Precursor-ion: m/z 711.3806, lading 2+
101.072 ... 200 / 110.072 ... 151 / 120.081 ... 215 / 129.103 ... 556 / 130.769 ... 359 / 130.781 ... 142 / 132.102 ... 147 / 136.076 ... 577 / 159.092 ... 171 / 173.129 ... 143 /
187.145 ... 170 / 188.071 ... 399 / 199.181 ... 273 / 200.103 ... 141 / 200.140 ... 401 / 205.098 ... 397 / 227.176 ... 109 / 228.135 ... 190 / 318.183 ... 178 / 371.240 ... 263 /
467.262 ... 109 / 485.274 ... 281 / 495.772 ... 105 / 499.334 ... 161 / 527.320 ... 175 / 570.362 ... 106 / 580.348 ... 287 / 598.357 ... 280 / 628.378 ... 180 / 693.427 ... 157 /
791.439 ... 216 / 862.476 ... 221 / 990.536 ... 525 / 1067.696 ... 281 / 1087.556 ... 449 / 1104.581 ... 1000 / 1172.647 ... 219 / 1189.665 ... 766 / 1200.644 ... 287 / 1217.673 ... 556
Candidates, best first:
1) RTIKEYAQNIW 99%
Mods: none
Molecular formula: C65H100N18O18
Precursor mass error: +0.2 ppm
Explained intensity: 60%
Backbone bonds with an ion: 8 of 10
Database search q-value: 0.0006
Protein: Glycogen phosphorylase, liver form (PYGL, P06737)
Residues: 816-826
Species: Homo sapiens
Neutral mass: 1420.747 Da
Peak identities:
1104.581	b9
1189.665	a10
136.076	Y immonium
1217.673	b10
990.536	b8
1087.556	b9-NH3
200.140	internal NI-CO
205.098	y1
1200.644	b10-NH3
371.240	b3
862.476	b7
791.439	b6
101.072	Q immonium
228.135	internal NI
628.378	b5
318.183	y2
159.092	W immonium
499.334	b4
200.103	internal AQ
495.772	b8 2+

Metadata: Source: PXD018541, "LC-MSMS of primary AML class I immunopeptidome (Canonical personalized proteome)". Sample species: Homo sapiens. Protease treatment was omitted before the peptides were measured. For these measurements the instrument was Q Exactive HF.